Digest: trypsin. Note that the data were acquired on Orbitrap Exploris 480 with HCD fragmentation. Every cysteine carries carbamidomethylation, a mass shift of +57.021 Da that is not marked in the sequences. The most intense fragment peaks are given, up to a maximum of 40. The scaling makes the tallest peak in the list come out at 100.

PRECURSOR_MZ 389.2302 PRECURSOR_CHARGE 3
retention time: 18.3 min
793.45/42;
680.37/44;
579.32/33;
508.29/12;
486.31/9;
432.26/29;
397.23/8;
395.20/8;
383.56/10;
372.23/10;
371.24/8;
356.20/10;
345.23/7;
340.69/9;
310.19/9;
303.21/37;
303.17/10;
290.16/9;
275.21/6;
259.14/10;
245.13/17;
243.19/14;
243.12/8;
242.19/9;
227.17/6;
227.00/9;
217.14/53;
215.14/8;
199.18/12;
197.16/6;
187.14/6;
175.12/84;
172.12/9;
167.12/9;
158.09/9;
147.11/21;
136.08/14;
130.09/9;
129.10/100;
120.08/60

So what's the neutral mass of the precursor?
With 1.00728 as the proton mass, (m/z − 1.00728) × 3 = 1164.669 Da.

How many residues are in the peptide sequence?
Its length is 9 residues.

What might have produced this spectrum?
KMILTFEKR - confident

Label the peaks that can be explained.
175.12	y1
303.21	y2
432.26	y3
579.32	y4
290.16	y4++
680.37	y5
340.69	y5++
793.45	y6
397.23	y6++
486.31	b4
158.09	y1-NH3
243.12	b2-NH3
356.20	b3-NH3
383.56	precursor-NH3+++
199.18	IL-CO internal
217.14	MI-CO internal
227.17	IL internal
245.13	MI internal
120.08	F immonium

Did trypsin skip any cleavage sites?
Missed cleavages: 2; C-terminal to K1 and K8.

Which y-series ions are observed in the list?
y1, y2, y3, y4, y5 and y6.

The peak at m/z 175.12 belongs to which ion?
What appears at m/z 175.12 is y1, namely the last residue (R), charge 1+.

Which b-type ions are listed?
b4.